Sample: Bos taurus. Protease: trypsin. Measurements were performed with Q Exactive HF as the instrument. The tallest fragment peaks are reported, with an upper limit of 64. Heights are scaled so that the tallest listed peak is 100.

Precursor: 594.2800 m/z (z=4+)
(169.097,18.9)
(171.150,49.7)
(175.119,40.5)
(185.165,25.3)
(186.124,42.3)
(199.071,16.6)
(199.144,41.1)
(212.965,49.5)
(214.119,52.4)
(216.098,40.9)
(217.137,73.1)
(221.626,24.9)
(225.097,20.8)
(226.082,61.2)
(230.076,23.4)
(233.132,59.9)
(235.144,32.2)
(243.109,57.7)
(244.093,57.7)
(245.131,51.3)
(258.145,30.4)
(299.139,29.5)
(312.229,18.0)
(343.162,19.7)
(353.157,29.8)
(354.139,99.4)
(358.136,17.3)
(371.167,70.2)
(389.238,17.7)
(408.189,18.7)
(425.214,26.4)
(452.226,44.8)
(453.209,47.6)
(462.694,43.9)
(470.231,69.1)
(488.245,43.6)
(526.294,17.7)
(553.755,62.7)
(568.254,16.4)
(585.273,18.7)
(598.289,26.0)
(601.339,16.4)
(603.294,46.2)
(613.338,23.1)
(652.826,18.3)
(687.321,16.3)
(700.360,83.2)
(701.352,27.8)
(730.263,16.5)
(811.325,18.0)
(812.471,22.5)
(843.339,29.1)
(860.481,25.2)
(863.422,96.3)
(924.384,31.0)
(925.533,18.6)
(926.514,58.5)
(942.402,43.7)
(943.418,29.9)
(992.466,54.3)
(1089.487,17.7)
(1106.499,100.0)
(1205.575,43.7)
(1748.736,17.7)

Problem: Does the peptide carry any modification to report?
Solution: No modifications to list.

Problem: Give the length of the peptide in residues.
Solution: 20 residues.

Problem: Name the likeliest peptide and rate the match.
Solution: QNQVQDNENVVNEYSSHLEK, 99%

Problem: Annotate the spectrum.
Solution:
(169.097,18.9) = ?
(171.150,49.7) = int(VV-CO)
(175.119,40.5) = ?
(185.165,25.3) = ?
(186.124,42.3) = int(NV-CO)
(199.071,16.6) = ?
(199.144,41.1) = int(VV)
(212.965,49.5) = ?
(214.119,52.4) = int(NV)
(216.098,40.9) = int(QD-CO)
(217.137,73.1) = ?
(221.626,24.9) = ?
(225.097,20.8) = b(2)-H2O
(226.082,61.2) = b(2)-NH3
(230.076,23.4) = int(DN)
(233.132,59.9) = ?
(235.144,32.2) = ?
(243.109,57.7) = b(2)
(244.093,57.7) = int(QD)
(245.131,51.3) = ?
(258.145,30.4) = y(2)-H2O
(299.139,29.5) = ?
(312.229,18.0) = ?
(343.162,19.7) = int(VQD)
(353.157,29.8) = b(3)-H2O
(354.139,99.4) = b(3)-NH3
(358.136,17.3) = int(QDN)
(371.167,70.2) = b(3)
(389.238,17.7) = y(3)
(408.189,18.7) = ?
(425.214,26.4) = int(SSHL)
(452.226,44.8) = b(4)-H2O
(453.209,47.6) = b(4)-NH3
(462.694,43.9) = ?
(470.231,69.1) = b(4)
(488.245,43.6) = ?
(526.294,17.7) = y(4)
(553.755,62.7) = y(9)^2+
(568.254,16.4) = ?
(585.273,18.7) = ?
(598.289,26.0) = b(5)
(601.339,16.4) = ?
(603.294,46.2) = y(10)^2+
(613.338,23.1) = y(5)
(652.826,18.3) = y(11)^2+
(687.321,16.3) = ?
(700.360,83.2) = y(6)
(701.352,27.8) = ?
(730.263,16.5) = ?
(811.325,18.0) = ?
(812.471,22.5) = ?
(843.339,29.1) = ?
(860.481,25.2) = ?
(863.422,96.3) = y(7)
(924.384,31.0) = ?
(925.533,18.6) = ?
(926.514,58.5) = ?
(942.402,43.7) = ?
(943.418,29.9) = ?
(992.466,54.3) = y(8)
(1089.487,17.7) = y(9)-NH3
(1106.499,100.0) = y(9)
(1205.575,43.7) = y(10)
(1748.736,17.7) = ?

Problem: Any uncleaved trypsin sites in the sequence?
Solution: It has none.

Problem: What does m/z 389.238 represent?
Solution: The identity of the m/z 389.238 peak is y(3): the last 3 residues (LEK), charge 1+.

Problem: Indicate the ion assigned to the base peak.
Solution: m/z 1106.499 corresponds to y(9), i.e. the last 9 residues (NEYSSHLEK), charge 1+.